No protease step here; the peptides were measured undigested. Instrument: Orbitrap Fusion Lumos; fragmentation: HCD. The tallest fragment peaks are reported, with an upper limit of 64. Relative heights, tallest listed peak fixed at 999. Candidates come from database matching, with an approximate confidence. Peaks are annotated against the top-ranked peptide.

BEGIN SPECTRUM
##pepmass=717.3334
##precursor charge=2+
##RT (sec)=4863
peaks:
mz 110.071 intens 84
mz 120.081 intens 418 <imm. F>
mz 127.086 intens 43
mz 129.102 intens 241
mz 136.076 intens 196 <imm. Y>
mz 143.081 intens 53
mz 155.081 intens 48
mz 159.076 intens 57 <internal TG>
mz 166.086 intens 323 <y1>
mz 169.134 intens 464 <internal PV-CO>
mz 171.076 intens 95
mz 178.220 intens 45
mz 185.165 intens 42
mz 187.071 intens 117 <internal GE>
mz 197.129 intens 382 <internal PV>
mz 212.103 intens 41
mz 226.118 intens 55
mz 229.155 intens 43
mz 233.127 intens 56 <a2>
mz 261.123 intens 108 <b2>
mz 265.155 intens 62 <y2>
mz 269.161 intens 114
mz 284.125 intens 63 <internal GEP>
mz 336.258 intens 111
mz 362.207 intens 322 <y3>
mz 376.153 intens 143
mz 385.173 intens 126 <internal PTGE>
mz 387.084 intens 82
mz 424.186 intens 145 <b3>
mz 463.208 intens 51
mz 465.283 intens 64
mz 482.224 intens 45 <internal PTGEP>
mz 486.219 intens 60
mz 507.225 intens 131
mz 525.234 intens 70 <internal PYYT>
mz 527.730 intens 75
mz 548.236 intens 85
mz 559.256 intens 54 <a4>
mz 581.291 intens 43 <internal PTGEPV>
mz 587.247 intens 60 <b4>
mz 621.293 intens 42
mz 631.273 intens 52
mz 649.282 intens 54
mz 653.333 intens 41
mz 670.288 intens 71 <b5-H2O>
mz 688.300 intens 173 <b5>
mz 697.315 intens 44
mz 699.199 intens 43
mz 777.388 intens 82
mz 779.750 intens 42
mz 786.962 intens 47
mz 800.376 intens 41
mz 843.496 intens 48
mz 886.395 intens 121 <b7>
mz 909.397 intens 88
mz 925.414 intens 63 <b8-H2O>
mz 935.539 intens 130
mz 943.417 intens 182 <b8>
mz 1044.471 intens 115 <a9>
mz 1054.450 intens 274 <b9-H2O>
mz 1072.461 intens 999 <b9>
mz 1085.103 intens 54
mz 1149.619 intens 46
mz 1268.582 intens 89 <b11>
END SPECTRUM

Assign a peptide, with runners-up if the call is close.
YPYYTPTGEPVF
Estimated confidence: very strong, 98%

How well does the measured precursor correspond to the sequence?
The m/z should be 717.3348 in theory, so the error is -2.0 ppm.

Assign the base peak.
m/z 1072.461, ion b9, the first 9 residues (YPYYTPTGE), charge 1+.

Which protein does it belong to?
Hyaluronidase-1 (HYAL1, Q12794), residues 82 to 93.